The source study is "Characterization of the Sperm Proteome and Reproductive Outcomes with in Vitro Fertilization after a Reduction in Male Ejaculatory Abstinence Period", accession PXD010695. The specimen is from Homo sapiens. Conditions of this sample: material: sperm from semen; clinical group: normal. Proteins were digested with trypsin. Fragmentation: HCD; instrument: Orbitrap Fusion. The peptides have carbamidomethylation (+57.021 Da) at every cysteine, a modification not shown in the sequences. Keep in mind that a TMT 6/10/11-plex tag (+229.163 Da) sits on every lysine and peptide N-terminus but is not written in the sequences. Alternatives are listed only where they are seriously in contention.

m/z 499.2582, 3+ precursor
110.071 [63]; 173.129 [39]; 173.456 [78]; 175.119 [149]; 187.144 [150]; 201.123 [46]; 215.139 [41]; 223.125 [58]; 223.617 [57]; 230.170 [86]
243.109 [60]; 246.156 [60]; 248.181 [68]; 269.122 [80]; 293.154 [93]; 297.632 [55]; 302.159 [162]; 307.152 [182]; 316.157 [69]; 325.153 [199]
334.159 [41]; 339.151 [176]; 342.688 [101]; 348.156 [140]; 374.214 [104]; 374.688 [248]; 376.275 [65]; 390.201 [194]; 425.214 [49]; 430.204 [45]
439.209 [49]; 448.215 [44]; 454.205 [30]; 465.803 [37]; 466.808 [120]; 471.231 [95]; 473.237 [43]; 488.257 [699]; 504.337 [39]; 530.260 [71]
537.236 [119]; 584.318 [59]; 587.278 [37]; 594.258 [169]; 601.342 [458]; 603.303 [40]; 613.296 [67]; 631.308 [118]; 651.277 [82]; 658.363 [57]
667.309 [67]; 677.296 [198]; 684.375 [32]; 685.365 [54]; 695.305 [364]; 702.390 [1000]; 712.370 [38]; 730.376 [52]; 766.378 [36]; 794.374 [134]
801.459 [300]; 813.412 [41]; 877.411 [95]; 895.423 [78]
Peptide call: CM(ox)GTVTLNQAR
Confidence in the match: 99%
Calculated mass: 1494.7486 Da | Precursor mass error: +2.8 ppm | Share of listed intensity explained: 66% | Bonds covered: 10 of 10 | Measured neutral mass: 1494.753 Da | Order taken from the database: none
Assignments: int(TV-CO) 173.129; y1 175.119; int(TL-CO) 187.144; int(TV) 201.123; int(TL) 215.139; tag ion 230.170; int(NQ) 243.109; y2 246.156; y3 374.214; b1 390.201; y4-NH3 471.231; b2-CH4SO 473.237; y4 488.257; b3-CH4SO 530.260; b2 537.236; y5-NH3 584.318; b3 594.258; y5 601.342; b4-CH4SO 631.308; a4 667.309; b4-H2O 677.296; y6-H2O 684.375; y6-NH3 685.365; b4 695.305; y6 702.390; b5-CH4SO 730.376; a5 766.378; b5 794.374; y7 801.459; b6-H2O 877.411; b6 895.423